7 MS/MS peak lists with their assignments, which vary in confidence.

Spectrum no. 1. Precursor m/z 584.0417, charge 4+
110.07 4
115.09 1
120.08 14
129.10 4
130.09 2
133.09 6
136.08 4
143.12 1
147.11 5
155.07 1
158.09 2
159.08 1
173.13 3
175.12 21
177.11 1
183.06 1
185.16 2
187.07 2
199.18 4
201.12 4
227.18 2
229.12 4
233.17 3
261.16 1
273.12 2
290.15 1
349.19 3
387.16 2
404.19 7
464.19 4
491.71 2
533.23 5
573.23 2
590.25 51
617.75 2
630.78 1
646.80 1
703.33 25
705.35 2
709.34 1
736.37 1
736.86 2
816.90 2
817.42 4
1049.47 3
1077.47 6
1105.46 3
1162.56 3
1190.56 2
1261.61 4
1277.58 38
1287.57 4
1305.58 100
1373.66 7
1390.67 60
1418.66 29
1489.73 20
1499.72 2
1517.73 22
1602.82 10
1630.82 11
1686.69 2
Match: VEVNFINGAPPELVLLGENDR, carrying a calcium ion in place of two protons (+37.947 Da) at an undetermined site (confidence 0.90)
Annotation: 120.08 (Imm-F); 158.09 (y1-NH3); 159.08 (internal GE-CO); 175.12 (y1); 187.07 (internal GE); 199.18 (internal LL-CO); 201.12 (a2); 227.18 (internal LL); 229.12 (b2); 233.17 (internal FI-CO); 261.16 (internal FI); 273.12 (y2-NH3); 290.15 (y2); 387.16 (y3-NH3); 404.19 (y3); 533.23 (y4); 573.23 (y5-NH3); 590.25 (y5); 703.33 (y6); 1277.58 (a12); 1287.57 (b12-H2O); 1305.58 (b12); 1390.67 (a13); 1418.66 (b13); 1489.73 (a14); 1499.72 (b14-H2O); 1517.73 (b14); 1602.82 (a15); 1630.82 (b15)

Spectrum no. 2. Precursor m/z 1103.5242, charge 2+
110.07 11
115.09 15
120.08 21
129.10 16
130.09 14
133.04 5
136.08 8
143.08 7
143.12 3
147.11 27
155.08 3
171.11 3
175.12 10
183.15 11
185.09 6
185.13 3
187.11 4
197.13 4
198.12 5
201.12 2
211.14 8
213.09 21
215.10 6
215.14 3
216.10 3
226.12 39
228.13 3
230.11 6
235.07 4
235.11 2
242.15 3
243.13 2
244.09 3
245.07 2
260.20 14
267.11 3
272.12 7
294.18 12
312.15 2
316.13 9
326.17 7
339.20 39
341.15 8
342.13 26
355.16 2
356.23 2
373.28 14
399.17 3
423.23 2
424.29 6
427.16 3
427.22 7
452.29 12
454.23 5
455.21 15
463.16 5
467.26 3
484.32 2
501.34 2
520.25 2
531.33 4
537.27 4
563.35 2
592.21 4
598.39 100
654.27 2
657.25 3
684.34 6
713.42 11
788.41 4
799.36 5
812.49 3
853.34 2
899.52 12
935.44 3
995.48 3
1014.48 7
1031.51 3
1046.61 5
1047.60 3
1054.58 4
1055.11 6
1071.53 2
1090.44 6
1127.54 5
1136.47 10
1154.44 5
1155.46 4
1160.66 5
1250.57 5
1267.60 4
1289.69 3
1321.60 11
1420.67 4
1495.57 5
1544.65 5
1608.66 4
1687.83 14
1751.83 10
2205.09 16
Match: IPDEPW[+31.9898]M[+15.9949]ENFSVDPQLIK (confidence 0.85)
Cleavages seen: 11 of 17
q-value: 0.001
Annotation: 120.08 (Imm-F); 129.10 (y1-H2O); 130.09 (y1-NH3); 147.11 (y1); 183.15 (a2); 211.14 (b2); 260.20 (y2); 312.15 (internal VDP); 326.17 (b3); 339.20 (internal PQL); 341.15 (internal DPQ); 342.13 (internal PDE); 373.28 (y3); 427.22 (a4); 452.29 (internal PQLI); 454.23 (internal DPQL); 455.21 (b4); 463.16 (internal PW[+31.9898]M[+15.9949]); 484.32 (y4-NH3); 501.34 (y4); 592.21 (internal EPW[+31.9898]M[+15.9949]); 598.39 (y5); 657.25 (internal PDEPW[+31.9898]); 713.42 (y6); 812.49 (y7); 899.52 (y8); 1071.53 (parent-CH4SO^2+); 1544.65 (b13-CH4SO); 1608.66 (b13); 1687.83 (y14-CH4SO); 1751.83 (y14)

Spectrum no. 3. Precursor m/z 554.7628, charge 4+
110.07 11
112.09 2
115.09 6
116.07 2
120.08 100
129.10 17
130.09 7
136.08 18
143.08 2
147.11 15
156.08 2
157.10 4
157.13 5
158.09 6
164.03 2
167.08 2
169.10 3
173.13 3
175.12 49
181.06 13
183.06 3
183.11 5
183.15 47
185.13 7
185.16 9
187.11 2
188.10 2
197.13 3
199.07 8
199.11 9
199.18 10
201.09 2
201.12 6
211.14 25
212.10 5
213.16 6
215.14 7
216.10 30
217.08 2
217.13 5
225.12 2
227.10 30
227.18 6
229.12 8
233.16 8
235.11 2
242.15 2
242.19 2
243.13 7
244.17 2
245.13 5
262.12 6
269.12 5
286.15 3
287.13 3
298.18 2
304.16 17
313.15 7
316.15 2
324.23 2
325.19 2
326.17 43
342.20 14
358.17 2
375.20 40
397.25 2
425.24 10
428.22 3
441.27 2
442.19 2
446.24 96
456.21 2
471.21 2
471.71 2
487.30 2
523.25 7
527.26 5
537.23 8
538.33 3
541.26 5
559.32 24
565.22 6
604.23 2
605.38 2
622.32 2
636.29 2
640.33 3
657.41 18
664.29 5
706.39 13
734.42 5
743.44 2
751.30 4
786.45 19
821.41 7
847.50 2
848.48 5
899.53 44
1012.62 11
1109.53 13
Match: SQPEVVLSDVDTTDFLAAER, carrying an aluminium ion in place of three protons (+23.958 Da) at an undetermined site (confidence 0.90)
Annotation: 112.09 (Imm-R-NH3); 115.09 (internal AA-CO); 120.08 (Imm-F); 143.08 (internal AA); 157.13 (internal LA-CO); 158.09 (y1-NH3); 173.13 (internal LS-CO); 175.12 (y1); 183.11 (internal LS-H2O); 185.13 (internal LA); 185.16 (internal VL-CO); 188.10 (y3^2+); 199.07 (b2-NH3); 201.09 (internal AE); 201.12 (internal LS); 213.16 (internal VL); 216.10 (b2); 217.08 (internal DT); 286.15 (y2-H2O); 287.13 (y2-NH3); 304.16 (y2); 313.15 (b3); 316.15 (internal LSD); 358.17 (y3-NH3); 375.20 (y3); 428.22 (y4-H2O); 446.24 (y4); 537.23 (a5); 559.32 (y5); 565.22 (b5); 636.29 (a6); 664.29 (b6); 706.39 (y6); 821.41 (y7)

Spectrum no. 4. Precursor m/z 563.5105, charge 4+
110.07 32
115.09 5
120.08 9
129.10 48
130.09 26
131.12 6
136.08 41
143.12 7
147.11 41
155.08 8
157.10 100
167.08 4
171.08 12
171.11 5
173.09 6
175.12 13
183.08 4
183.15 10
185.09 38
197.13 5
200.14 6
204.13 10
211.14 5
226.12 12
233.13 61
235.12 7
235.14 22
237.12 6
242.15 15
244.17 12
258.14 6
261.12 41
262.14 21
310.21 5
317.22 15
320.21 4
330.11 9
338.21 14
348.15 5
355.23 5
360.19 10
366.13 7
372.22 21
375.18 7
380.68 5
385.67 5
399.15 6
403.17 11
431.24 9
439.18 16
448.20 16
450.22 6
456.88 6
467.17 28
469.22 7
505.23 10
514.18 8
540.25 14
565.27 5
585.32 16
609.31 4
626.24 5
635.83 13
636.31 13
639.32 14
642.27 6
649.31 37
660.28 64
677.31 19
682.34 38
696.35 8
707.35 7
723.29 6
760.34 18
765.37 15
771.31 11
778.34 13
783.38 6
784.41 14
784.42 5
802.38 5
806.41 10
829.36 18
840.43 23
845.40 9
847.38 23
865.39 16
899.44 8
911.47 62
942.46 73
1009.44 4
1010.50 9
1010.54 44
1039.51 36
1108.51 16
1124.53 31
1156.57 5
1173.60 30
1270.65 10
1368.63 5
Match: EAM[+15.9949]HPLTSPYVAGDRAS[+79.9663]PQK (confidence 0.80)
Annotation: 110.07 (Imm-H); 129.10 (y1-H2O); 130.09 (y1-NH3); 136.08 (Imm-Y); 147.11 (y1); 173.09 (a2); 183.08 (b2-H2O); 258.14 (y2-NH3); 330.11 (b3-H2O); 348.15 (internal SPY); 360.19 (internal PYV); 372.22 (y3); 456.88 (y12^3+); 467.17 (b4-H2O); 505.23 (y9^2+); 635.83 (y12-H3PO4^2+); 677.31 (b6-H2O); 840.43 (y8-H3PO4); 865.39 (b8-H2O); 911.47 (y9-H3PO4); 1009.44 (y9); 1010.54 (y10-H3PO4); 1108.51 (y10); 1173.60 (y11-H3PO4); 1270.65 (y12-H3PO4); 1368.63 (y12)

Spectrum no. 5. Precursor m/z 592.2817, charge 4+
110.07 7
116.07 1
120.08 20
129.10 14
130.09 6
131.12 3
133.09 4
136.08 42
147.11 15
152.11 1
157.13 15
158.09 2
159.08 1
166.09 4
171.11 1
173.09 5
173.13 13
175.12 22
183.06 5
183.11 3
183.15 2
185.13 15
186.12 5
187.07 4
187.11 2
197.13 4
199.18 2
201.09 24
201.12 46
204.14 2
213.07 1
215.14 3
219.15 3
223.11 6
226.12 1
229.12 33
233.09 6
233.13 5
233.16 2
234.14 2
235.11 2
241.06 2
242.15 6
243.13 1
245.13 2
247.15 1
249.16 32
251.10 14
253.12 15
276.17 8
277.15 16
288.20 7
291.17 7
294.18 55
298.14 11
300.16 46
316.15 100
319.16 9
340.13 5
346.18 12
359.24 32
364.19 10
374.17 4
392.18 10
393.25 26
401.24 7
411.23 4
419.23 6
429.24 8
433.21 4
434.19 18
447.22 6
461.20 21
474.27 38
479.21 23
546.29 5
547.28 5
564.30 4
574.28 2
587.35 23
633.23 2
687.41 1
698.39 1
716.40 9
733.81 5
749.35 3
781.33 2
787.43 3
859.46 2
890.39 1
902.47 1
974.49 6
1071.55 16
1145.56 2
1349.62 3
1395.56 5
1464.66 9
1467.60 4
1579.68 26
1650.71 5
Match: LALQAVDEALTADDDAELDALR with a calcium ion in place of two protons (+37.947 Da) (unlocalised) (confidence 0.90)
Annotation: 157.13 (a2); 158.09 (y1-NH3); 175.12 (y1); 185.13 (b2); 288.20 (y2); 294.18 (y5^2+); 300.16 (internal LDA); 359.24 (y3); 474.27 (y4); 587.35 (y5); 716.40 (y6); 749.35 (b7); 787.43 (y7); 902.47 (y8); 1145.56 (b11-H2O); 1349.62 (b13); 1464.66 (b14); 1579.68 (b15); 1650.71 (b16)

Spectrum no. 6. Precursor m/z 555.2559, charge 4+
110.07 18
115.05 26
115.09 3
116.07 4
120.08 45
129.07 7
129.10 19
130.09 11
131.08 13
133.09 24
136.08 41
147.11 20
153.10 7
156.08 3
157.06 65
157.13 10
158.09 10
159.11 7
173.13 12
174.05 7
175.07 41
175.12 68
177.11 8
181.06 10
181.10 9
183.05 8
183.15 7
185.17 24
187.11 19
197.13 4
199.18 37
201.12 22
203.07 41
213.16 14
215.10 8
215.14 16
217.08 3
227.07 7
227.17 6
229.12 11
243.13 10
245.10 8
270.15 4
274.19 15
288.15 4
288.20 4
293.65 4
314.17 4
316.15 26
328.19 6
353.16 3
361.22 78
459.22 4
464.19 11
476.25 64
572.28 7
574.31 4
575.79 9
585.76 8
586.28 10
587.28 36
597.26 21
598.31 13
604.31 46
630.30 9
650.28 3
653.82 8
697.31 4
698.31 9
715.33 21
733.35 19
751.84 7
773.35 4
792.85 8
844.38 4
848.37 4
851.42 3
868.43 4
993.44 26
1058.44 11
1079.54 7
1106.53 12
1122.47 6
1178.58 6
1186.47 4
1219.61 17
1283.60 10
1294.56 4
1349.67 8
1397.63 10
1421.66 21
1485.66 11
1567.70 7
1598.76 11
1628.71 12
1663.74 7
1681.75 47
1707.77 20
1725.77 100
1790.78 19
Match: unassigned

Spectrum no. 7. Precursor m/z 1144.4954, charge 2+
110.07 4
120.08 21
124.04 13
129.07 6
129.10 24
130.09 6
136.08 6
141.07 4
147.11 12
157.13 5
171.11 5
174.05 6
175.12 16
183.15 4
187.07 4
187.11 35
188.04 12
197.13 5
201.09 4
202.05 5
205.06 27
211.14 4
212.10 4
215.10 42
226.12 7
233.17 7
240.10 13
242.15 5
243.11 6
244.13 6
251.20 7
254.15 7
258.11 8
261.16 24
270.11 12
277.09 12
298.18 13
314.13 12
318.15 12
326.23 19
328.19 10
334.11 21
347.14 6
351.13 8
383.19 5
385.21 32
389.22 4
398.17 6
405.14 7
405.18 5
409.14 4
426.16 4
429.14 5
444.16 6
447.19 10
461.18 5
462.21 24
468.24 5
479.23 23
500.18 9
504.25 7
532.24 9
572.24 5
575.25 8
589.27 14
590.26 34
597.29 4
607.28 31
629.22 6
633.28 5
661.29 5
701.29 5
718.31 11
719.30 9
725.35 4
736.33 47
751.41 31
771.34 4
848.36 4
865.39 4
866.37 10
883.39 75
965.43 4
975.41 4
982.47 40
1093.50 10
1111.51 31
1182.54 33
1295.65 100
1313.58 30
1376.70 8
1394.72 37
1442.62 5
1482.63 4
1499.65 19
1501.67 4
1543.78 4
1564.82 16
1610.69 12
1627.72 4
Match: DVLGM[+15.9949]EQGEMAEVFEQW[+31.9898]NK (confidence 0.90)
Cleavages seen: 17 of 18
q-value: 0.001
Annotation: 120.08 (Imm-F); 129.10 (y1-H2O); 130.09 (y1-NH3); 147.11 (y1); 171.11 (internal LG); 187.07 (internal GE); 187.11 (a2); 201.09 (internal AE); 205.06 (internal GM[+15.9949]); 215.10 (b2); 240.10 (internal EQ-H2O); 244.13 (y2-NH3); 258.11 (internal EQ); 261.16 (y2); 277.09 (internal M[+15.9949]E); 318.15 (internal LGM[+15.9949]); 328.19 (b3); 334.11 (internal GM[+15.9949]E); 347.14 (internal QW[+31.9898]); 385.21 (b4); 405.14 (internal M[+15.9949]EQ); 447.19 (internal LGM[+15.9949]E); 461.18 (internal QW[+31.9898]N); 468.24 (b5-CH4SO); 479.23 (y3); 504.25 (a5); 532.24 (b5); 589.27 (y4-H2O); 590.26 (y4-NH3); 597.29 (b6-CH4SO); 607.28 (y4); 661.29 (b6); 718.31 (y5-H2O); 719.30 (y5-NH3); 725.35 (b7-CH4SO); 736.33 (y5); 771.34 (b7-H2O); 865.39 (y6-H2O); 866.37 (y6-NH3); 883.39 (y6); 965.43 (y7-NH3); 975.41 (b9); 982.47 (y7); 1093.50 (y8-H2O); 1111.51 (y8); 1182.54 (y9); 1313.58 (y10); 1442.62 (y11); 1482.63 (y12-NH3); 1499.65 (y12); 1610.69 (y13-NH3); 1627.72 (y13)

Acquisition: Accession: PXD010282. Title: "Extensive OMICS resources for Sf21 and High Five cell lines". Organisms in this study: Spodoptera frugiperda and Trichoplusia ni. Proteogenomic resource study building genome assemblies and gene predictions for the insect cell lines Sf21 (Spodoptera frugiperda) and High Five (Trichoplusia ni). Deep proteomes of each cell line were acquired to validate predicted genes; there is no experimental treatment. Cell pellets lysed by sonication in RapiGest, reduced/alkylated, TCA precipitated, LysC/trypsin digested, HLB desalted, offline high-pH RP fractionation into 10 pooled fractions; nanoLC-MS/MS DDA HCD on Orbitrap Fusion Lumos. Protease used: trypsin. Peaks come from MaxQuant's processed lists, in which most multiply charged fragments are given as 1+.